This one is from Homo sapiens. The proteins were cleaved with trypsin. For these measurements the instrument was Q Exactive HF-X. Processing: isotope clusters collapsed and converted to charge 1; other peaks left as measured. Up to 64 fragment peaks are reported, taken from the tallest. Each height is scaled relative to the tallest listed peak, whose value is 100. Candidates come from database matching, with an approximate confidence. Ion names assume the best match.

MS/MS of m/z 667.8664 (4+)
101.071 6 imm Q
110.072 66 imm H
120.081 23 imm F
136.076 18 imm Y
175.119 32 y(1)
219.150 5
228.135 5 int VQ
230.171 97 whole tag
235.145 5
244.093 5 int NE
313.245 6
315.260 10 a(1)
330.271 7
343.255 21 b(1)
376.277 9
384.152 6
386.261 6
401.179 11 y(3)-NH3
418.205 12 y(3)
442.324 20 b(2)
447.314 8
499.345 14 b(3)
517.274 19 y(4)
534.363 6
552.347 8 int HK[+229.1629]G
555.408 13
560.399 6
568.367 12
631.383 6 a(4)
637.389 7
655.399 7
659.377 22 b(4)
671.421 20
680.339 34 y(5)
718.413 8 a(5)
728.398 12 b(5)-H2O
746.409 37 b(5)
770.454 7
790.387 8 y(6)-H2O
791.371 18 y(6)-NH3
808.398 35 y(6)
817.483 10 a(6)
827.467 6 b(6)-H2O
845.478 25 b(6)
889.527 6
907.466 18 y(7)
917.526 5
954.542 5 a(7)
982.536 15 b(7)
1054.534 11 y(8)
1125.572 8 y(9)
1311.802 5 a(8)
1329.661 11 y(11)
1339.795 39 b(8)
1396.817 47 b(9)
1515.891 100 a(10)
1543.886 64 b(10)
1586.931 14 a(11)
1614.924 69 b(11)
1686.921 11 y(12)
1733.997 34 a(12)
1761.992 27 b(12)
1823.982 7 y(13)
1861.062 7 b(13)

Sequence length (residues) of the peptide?
The peptide has 19 residues.

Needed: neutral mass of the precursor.
2667.436 Da, which is the difference m/z − 1.00728 multiplied by 4.

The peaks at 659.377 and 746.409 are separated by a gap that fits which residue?
The interval measures 87.032 and matches serine (S), residue mass 87.032.

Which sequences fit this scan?
[+229.1629]-IVGC[+57.0215]SVHK[+229.1629]GFAFVQYVNER, 99%

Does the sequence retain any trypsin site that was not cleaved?
Count: 1. Location: after K8.

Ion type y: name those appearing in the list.
y1, y3, y4, y5, y6, y7, y8, y9, y11, y12 and y13.

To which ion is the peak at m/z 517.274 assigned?
The peak at m/z 517.274 belongs to y(4), i.e. the last 4 residues (VNER), charge 1+.

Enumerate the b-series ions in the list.
b1, b2, b3, b4, b5, b6, b7, b8, b9, b10, b11, b12 and b13.